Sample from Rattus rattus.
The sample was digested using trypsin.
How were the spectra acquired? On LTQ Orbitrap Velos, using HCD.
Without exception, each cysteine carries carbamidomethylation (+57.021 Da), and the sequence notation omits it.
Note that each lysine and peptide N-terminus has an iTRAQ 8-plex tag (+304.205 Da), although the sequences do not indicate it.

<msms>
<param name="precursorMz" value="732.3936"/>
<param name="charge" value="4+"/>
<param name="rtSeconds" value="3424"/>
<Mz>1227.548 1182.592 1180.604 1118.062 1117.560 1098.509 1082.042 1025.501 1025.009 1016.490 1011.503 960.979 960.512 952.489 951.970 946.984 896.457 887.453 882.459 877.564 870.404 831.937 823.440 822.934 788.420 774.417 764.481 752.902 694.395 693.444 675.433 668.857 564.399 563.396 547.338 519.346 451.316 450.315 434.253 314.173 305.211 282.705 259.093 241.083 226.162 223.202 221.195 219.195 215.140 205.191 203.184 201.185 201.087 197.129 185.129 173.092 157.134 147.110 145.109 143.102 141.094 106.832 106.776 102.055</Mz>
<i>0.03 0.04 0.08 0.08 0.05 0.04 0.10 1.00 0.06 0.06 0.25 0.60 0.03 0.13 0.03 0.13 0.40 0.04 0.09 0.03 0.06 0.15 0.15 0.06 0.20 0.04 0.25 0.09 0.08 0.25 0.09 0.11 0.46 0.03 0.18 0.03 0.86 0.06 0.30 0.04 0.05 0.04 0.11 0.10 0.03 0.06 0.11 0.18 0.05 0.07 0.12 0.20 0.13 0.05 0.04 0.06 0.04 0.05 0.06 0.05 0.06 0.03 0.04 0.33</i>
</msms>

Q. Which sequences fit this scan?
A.
  ELFEELDRPAASEEELAELK (prob. 0.99)

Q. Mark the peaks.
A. 102.055 immonium E, 157.134 internal LA-CO, 173.092 internal AE-CO, 185.129 internal LA, 201.087 internal AE, 226.162 y_1++, 241.083 internal EE-H2O, 259.093 internal EE, 282.705 y_2++, 305.211 cleaved tag, 314.173 internal ELA, 434.253 b_1, 451.316 y_1, 519.346 a_2, 547.338 b_2, 564.399 y_2, 668.857 b_8++, 675.433 y_3-H2O, 693.444 y_3, 752.902 b_10++, 764.481 y_4, 788.420 b_11++, 822.934 b_12-H2O++, 823.440 b_4, 831.937 b_12++, 877.564 y_5, 887.453 b_13-H2O++, 896.457 b_13++, 951.970 b_14-H2O++, 952.489 b_5, 960.979 b_14++, 1016.490 b_15-H2O++, 1025.501 b_15++, 1082.042 b_16++, 1117.560 b_17++, 1118.062 b_17++ 13C, 1180.604 b_7

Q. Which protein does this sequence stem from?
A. DEAH-box helicase 37 (Dhx37, A0ABK0LZ73, Rattus norvegicus), residues 870 to 889.

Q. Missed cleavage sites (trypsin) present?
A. No, none.